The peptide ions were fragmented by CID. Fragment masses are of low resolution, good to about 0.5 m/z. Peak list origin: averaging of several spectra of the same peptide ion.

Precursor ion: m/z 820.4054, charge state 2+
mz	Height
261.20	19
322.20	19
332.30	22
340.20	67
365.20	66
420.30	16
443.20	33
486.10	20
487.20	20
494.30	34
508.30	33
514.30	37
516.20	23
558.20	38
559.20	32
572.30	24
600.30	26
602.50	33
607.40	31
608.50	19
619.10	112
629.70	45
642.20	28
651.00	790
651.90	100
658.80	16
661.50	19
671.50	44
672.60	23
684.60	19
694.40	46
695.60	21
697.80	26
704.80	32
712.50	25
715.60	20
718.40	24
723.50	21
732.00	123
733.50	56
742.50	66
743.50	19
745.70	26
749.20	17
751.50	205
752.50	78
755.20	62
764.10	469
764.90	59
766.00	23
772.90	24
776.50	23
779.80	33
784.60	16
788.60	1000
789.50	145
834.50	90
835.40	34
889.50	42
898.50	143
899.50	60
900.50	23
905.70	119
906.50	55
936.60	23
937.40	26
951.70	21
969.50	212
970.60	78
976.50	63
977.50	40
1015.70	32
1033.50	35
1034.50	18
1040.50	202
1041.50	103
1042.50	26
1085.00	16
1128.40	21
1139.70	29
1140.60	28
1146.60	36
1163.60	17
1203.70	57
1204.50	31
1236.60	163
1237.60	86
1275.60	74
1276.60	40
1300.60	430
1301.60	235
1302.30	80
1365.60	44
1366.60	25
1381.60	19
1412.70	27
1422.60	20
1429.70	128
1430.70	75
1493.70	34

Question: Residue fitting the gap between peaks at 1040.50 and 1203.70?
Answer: The step is 163.20; tyrosine (Y) has residue mass 163.06 and matches it.

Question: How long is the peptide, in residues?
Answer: 15 amino acid residues.

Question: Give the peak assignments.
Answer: 322.20 -> b3-H2O+, 340.20 -> b3+, 365.20 -> y3+, 494.30 -> y4+, 572.30 -> a5+, 600.30 -> b5+, 607.40 -> y5+, 651.00 -> y12++, 671.50 -> b6+, 672.60 -> b6+ 13C, 694.40 -> y6+, 695.60 -> y6+ 13C, 733.50 -> y7-H2O+, 742.50 -> b7+, 743.50 -> b7+ 13C, 751.50 -> y7+, 752.50 -> y7+ 13C, 764.10 -> y14++, 889.50 -> b8+, 898.50 -> y8+, 899.50 -> y8+ 13C, 969.50 -> y9+, 970.60 -> y9+ 13C, 1033.50 -> b10+, 1034.50 -> b10+ 13C, 1040.50 -> y10+, 1041.50 -> y10+ 13C, 1146.60 -> b11+, 1203.70 -> y11+, 1204.50 -> y11+ 13C, 1275.60 -> b12+, 1276.60 -> b12+ 13C, 1300.60 -> y12+, 1301.60 -> y12+ 13C, 1412.70 -> y13-NH3+, 1422.60 -> b13+, 1429.70 -> y13+, 1430.70 -> y13+ 13C, 1493.70 -> b14+

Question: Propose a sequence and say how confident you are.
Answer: IPEPYAAM[+15.9949]GSLEFAK
Confidence: confident, 99%

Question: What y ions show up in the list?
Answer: y3, y4, y5, y6, y7, y8, y9, y10, y11, y12, y13 and y14.

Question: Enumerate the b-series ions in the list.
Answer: b3, b5, b6, b7, b8, b10, b11, b12, b13 and b14.

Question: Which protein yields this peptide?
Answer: Glutamate-pyruvate aminotransferase AlaC (alaC, P77434), residues 334 to 348.